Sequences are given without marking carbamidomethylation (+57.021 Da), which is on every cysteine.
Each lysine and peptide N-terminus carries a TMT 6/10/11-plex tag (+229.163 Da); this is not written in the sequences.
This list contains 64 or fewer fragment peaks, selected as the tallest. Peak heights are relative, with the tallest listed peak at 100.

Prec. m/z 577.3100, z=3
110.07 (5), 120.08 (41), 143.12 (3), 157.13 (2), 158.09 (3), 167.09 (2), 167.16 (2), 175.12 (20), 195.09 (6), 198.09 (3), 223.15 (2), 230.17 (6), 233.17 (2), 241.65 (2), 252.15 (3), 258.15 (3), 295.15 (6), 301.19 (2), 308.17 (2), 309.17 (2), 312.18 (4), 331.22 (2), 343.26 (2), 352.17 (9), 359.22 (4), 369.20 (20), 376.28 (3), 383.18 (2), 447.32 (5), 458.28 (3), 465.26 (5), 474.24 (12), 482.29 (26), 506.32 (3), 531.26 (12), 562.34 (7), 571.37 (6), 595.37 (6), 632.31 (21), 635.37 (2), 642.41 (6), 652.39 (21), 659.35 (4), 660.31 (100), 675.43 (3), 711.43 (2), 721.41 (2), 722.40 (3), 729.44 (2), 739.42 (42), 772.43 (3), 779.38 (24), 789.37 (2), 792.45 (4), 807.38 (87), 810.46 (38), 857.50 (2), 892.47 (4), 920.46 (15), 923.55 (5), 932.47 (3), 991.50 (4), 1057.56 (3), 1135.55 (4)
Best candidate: EDGEFLASGIIGHR
Certainty: firm
PTMs: only the fixed ones
Backbone bonds with an ion: 13 of 13
From protein: Ribosomal protein L11 methyltransferase (prmA, B8FUN2)
Protein positions: 263-276
Taxon: Desulfitobacterium hafniense
Neutral mass: 1728.908 Da
Residues whose order the peaks leave open: none
Labelled peaks:
110.07 5 immonium H
120.08 41 immonium F
143.12 3 unassigned
157.13 2 unassigned
158.09 3 y1-NH3
167.09 2 internal GH-CO
167.16 2 unassigned
175.12 20 y1
195.09 6 internal GH
198.09 3 unassigned
223.15 2 unassigned
230.17 6 cleaved tag
233.17 2 unassigned
241.65 2 y4(2+)
252.15 3 unassigned
258.15 3 internal SGI
295.15 6 y2-NH3
301.19 2 unassigned
308.17 2 internal IGH
309.17 2 unassigned
312.18 4 y2
331.22 2 a1
343.26 2 unassigned
352.17 9 y3-NH3
359.22 4 b1
369.20 20 y3
376.28 3 unassigned
383.18 2 unassigned
447.32 5 unassigned
458.28 3 unassigned
465.26 5 y4-NH3
474.24 12 b2
482.29 26 y4
506.32 3 unassigned
531.26 12 b3
562.34 7 unassigned
571.37 6 unassigned
595.37 6 y5
632.31 21 a4
635.37 2 y6-NH3
642.41 6 unassigned
652.39 21 y6
659.35 4 unassigned
660.31 100 b4
675.43 3 unassigned
711.43 2 unassigned
721.41 2 y7-H2O
722.40 3 y7-NH3
729.44 2 unassigned
739.42 42 y7
772.43 3 unassigned
779.38 24 a5
789.37 2 b5-H2O
792.45 4 y8-H2O
807.38 87 b5
810.46 38 y8
857.50 2 unassigned
892.47 4 a6
920.46 15 b6
923.55 5 y9
932.47 3 unassigned
991.50 4 b7
1057.56 3 unassigned
1135.55 4 b9

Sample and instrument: Species: Desulfitobacterium hafniense DCB-2. Experimental condition: strain: DCB-2; material: cells; extract: OFF-Gel peptide fraction; fraction: 02. Digest: trypsin. Acquisition: HCD on Orbitrap Fusion Lumos.